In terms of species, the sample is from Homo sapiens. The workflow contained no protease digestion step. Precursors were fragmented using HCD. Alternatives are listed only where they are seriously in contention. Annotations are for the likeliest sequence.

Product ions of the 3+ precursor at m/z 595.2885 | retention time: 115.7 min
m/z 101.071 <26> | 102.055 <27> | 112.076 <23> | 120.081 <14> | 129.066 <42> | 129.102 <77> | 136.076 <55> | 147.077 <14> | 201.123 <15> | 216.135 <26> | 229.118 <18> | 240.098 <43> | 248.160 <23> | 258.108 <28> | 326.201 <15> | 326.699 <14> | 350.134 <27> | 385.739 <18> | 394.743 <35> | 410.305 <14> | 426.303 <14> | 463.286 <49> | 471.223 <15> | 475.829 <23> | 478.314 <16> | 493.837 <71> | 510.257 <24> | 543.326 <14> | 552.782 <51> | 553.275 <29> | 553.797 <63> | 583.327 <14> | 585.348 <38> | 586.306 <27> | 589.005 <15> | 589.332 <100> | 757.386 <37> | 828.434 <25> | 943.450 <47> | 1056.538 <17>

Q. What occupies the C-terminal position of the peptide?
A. Residue: lysine (K).

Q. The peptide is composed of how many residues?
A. It has 15 residues.

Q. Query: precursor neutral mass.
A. Mass (neutral) 1782.844 Da, computed as (m/z − 1.00728) × 3.

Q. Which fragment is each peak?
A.
- 248.160: y2 +TK
- 463.286: y4 +SK
- 757.386: y6 +YM
- 828.434: y7 +A
- 943.450: y8 +D
- 1056.538: y9 +L
- 258.108: b2 +EQ
- 129.102: y1-H2O
- 240.098: b2-H2O
- 102.055: a1
- 350.134: internal DAY
- 471.223: internal QLDN
- 101.071: imm Q
- 136.076: imm Y

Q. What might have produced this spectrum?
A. EQLDNQLDAYMSKTK, almost certain

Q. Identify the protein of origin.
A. Chromatin target of PRMT1 protein (CHTOP, Q9Y3Y2), residues 214 to 228.

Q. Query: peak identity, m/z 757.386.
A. The m/z 757.386 peak is y6, meaning the last 6 residues (YMSKTK), charge 1+.

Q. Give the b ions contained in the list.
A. b2.